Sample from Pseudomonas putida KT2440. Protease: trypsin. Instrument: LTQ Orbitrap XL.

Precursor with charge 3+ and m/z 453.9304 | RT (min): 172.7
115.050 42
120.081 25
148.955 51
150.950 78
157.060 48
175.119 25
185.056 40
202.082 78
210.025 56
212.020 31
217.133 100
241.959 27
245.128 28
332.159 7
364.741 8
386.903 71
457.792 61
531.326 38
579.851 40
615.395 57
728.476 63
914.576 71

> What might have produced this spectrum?
SNPFSVLAQLKR
Est. probability: 99%

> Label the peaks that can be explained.
immonium F 120.08 | y1 175.12 | b2-NH3 185.06 | b2 202.08 | int PF-CO 217.13 | int PF 245.13 | int PFS 332.16 | y6 2+ 364.74 | y10 3+ 386.90 | y8 2+ 457.79 | y9 2+ 531.33 | y10 2+ 579.85 | y5 615.40 | y6 728.48 | y8 914.58